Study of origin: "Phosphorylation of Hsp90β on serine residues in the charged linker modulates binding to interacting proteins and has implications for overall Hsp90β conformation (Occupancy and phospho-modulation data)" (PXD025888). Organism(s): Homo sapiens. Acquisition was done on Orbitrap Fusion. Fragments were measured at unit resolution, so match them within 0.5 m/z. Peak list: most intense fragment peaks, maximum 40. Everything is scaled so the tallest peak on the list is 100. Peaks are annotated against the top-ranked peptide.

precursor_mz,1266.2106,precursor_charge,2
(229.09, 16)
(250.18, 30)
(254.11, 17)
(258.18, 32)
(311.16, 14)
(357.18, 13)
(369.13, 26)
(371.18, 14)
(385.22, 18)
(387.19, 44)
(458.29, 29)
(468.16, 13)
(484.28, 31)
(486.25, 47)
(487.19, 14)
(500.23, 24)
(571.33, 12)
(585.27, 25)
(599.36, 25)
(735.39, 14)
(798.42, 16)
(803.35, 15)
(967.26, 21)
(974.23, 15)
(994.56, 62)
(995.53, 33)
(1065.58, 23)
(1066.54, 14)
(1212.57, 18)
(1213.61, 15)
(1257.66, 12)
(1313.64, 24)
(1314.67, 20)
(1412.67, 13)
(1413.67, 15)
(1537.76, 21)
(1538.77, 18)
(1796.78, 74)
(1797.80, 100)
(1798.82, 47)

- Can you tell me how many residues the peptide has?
  Its length is 24 residues.

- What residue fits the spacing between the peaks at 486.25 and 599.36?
  The gap is 113.11, which matches leucine or isoleucine (L/I), residue mass 113.08.

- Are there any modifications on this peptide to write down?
  Yes, report a heavy SILAC label on K7 and a heavy SILAC label on K24.

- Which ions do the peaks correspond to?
  229.09: b2+, 254.11: y2+, 369.13: b4-H2O+, 387.19: b4+, 458.29: a5+, 468.16: b5-H2O+, 484.28: y4+, 486.25: b5+, 487.19: b5+ iso1, 571.33: a6+, 585.27: y5+, 599.36: b6+, 735.39: b7+, 798.42: y7+, 967.26: y18++, 974.23: b19++, 994.56: y9+, 995.53: y9+ iso1, 1065.58: y10+, 1066.54: y10+ iso1, 1212.57: y11+, 1213.61: y11+ iso1, 1313.64: y12+, 1314.67: y12+ iso1, 1412.67: y13+, 1537.76: b15+, 1538.77: b15+ iso1, 1796.78: y17+, 1797.80: y17+ iso1

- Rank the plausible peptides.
  VETGVLK(+8.01)PGMVVTFAPVNVTTEVK(+8.01)
Confidence in the match: high, 99%

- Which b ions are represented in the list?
  b2, b4, b5, b6, b7, b15 and b19.

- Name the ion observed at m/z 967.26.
  m/z 967.26: y18++, the last 18 residues (KPGMVVTFAPVNVTTEVK), charge 2+.

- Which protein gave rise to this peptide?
  Elongation factor 1-alpha 1 (EEF1A1, P68104), residues 267 to 290; number of other genes with the same peptide: 1.